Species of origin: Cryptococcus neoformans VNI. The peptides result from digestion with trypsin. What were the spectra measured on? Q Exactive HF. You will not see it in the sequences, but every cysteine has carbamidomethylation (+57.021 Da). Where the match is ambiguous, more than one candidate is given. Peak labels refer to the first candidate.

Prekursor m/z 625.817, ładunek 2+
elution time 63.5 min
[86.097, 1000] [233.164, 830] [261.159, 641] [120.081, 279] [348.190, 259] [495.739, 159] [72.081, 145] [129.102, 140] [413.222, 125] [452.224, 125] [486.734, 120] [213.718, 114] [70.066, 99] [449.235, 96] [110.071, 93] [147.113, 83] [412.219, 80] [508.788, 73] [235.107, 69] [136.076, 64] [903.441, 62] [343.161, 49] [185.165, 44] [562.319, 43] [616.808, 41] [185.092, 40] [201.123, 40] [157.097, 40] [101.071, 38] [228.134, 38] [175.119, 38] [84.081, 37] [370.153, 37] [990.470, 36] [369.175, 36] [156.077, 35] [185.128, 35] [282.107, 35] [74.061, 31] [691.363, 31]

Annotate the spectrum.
[(147.113, "y1 +K"), (449.235, "y4 +TSN"), (562.319, "y5 +I"), (691.363, "y6 +E"), (452.224, "y8(2+) +PD"), (495.739, "y9(2+) +S"), (261.159, "b2 +IF"), (348.190, "b3 +S"), (903.441, "b8"), (990.470, "b9 +S"), (129.102, "y1-H2O"), (486.734, "y9-H2O(2+)"), (233.164, "a2"), (616.808, "prec-H2O(2+)"), (157.097, "int(SP-CO)"), (185.092, "int(SP)"), (235.107, "int(FS)"), (70.066, "immonium P"), (74.061, "immonium T"), (84.081, "immonium K-NH3"), (86.097, "immonium L/I"), (120.081, "immonium F")]

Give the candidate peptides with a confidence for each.
IFSPDEITSNK
How sure: very strong, 99%

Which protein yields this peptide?
Phosphoketolase (CNAG_02230, J9VMW1), residues 474 to 484.

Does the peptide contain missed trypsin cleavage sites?
No.

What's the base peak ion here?
Ion: immonium L/I. m/z: 86.097. Corresponds to the immonium ion of leucine or isoleucine.

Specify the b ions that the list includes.
b2, b3, b8 and b9.